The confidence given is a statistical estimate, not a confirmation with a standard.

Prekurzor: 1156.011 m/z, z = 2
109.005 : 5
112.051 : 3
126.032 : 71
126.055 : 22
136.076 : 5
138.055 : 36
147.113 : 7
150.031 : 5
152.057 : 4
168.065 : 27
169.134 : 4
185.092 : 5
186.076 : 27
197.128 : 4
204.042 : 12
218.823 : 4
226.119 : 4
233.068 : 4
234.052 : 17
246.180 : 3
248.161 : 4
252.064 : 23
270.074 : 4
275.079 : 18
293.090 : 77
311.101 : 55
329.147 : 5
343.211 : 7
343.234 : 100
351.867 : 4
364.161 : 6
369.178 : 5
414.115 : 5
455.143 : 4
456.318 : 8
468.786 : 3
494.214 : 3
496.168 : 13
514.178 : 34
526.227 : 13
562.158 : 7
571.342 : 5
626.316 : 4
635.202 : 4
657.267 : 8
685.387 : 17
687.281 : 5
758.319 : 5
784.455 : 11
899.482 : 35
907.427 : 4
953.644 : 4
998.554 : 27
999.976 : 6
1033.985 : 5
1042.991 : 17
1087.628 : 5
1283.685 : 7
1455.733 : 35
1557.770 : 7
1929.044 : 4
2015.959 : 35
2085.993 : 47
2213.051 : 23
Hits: {"AGS[Phospho]PSGSMTGDEGVVDVNDIPVK": "moderate, 65%", "AGSPSGS[Phospho]MTGDEGVVDVNDIPVK": "very weak, 25%"}
Species: Exaiptasia diaphana
Measured neutral mass: 2310.007 Da
Fragment matches, assuming the first:
mz,ion
147.113,y1
246.180,y2
343.234,y3
456.318,y4
571.342,y5
685.387,y6
784.455,y7
899.482,y8
998.554,y9
1283.685,y12
1455.733,y14
2015.959,y20
907.427,y18-H2O++
999.976,y20-NH3++
1042.991,y21-H3PO4++
526.227,b7-H3PO4
657.267,b8-H3PO4
758.319,b9-H3PO4
329.147,int DVN

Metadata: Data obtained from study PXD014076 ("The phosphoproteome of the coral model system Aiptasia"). Derived from Exaiptasia diaphana. The sample: material: whole anemones; extract: TiO2 phosphopeptide enrichment after high pH fractionation. Protein cleavage by trypsin. These are deconvoluted peaks, so an ion of higher charge, the precursor included, can appear at its 1+ m/z.